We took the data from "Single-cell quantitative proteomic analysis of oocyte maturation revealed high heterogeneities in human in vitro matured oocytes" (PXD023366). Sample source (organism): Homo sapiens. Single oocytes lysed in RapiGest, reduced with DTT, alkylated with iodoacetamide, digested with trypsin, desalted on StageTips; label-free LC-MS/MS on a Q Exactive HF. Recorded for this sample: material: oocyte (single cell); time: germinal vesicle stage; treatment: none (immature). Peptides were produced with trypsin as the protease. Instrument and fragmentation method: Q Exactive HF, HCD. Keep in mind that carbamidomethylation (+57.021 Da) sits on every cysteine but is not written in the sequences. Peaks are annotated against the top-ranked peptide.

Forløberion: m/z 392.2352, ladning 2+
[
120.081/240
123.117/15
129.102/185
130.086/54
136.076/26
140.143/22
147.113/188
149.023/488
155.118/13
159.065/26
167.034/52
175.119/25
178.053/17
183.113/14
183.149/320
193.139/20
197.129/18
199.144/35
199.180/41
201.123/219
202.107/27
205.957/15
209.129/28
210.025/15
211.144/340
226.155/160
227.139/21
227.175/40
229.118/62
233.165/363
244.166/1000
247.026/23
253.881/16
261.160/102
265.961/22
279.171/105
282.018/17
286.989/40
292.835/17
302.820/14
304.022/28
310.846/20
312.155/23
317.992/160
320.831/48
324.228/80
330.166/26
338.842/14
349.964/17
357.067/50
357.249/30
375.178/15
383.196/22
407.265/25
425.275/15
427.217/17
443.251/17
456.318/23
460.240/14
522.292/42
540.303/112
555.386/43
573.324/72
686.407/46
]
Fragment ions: 129.10 [y1-H2O], 130.09 [y1-NH3], 147.11 [y1], 201.12 [a2], 226.16 [y2-H2O], 227.14 [y2-NH3], 229.12 [b2], 244.17 [y2], 312.16 [b3-H2O], 330.17 [b3], 443.25 [b4], 522.29 [b5-H2O], 540.30 [b5]
Ranked matches:
* EVTIPPK - 85%
Mods: none | Error: +2.6 ppm | Intensity explained: 39% | Bonds covered: 5 of 6 | Protein's organism: Homo sapiens